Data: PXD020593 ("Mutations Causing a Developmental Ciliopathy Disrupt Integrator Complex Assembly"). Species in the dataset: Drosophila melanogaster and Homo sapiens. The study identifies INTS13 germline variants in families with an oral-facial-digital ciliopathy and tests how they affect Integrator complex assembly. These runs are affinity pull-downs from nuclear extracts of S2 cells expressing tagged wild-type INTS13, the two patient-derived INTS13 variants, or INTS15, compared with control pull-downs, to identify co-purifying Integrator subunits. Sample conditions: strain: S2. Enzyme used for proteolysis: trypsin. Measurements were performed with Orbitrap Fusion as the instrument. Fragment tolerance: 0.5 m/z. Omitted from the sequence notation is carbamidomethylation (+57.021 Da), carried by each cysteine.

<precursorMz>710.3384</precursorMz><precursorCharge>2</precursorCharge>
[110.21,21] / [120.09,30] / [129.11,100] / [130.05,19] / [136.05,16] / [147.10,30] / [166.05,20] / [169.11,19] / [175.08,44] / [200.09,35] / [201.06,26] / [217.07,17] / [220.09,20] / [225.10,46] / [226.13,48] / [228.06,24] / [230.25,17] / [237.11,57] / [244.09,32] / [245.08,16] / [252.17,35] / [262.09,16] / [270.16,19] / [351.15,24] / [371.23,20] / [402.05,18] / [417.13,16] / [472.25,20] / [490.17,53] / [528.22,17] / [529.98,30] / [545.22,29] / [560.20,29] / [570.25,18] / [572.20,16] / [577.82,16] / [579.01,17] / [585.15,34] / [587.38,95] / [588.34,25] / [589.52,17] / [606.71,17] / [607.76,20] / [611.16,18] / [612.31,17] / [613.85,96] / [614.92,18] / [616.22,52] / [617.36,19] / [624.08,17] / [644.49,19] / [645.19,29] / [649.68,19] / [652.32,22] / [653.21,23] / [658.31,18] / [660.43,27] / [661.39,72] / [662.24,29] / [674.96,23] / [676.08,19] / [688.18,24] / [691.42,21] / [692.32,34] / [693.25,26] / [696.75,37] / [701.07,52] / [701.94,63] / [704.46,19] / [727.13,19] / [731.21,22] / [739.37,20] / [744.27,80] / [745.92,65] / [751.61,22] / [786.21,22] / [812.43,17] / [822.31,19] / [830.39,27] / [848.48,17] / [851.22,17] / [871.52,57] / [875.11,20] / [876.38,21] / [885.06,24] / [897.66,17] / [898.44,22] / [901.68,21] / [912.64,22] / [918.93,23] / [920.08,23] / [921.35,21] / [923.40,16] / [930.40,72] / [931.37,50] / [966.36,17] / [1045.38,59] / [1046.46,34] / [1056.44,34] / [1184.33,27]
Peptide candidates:
  MDKDWQAQIER, high
Modifications: none; Chemical formula: C60H94N18O20S; Matched intensity: 23%; Bonds covered: 8 of 10; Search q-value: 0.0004; Protein: GTP-binding nuclear protein Ran (Ran, Q9VZ23); Protein positions: 189-199; Residues the ladder does not order: M1-D2, I9-E10
Ions assigned: 175.08 y1 | 417.13 y3 | 545.22 y4 | 616.22 y5 | 744.27 y6 | 930.40 y7 | 1045.38 y8 | 587.38 y9 2+ | 490.17 b4 | 528.22 y4-NH3 | 786.21 b6-H2O | 701.07 precursor-H2O 2+ | 617.36 y5 isotope | 931.37 y7 isotope | 1046.46 y8 isotope